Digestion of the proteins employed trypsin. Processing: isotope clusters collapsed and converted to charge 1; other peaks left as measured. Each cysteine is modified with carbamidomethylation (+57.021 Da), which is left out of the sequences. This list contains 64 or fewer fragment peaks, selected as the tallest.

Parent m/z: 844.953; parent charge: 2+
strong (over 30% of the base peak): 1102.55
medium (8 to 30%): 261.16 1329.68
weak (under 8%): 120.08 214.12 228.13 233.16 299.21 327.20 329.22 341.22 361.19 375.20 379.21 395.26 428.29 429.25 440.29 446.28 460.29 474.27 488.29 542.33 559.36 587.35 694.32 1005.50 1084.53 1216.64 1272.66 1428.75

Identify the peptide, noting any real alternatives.
IFVGGLPPTLAEDGFR
Chance of being right: 99%

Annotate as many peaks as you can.
y10 at 1102.55 | y13 at 1329.68 | b2 at 261.16 | b5 at 474.27 | a6 at 559.36 | y9 at 1005.50 | y14 at 1428.75 | a5 at 446.28 | b6 at 587.35 | a2 at 233.16 | y3 at 379.21 | y12 at 1272.66 | y10-H2O at 1084.53 | int. VGGL at 327.20 | immonium F at 120.08 | y6 at 694.32 | int. VGG at 214.12 | int. FVGG at 361.19 | int. GGL at 228.13

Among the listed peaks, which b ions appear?
b2, b5 and b6.

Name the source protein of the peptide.
Heterogeneous nuclear ribonucleoprotein 1-like (LOC104215605, A0A1U7VBL5, Nicotiana sylvestris), residues 111 to 126 (other genes whose proteins hold it: 1).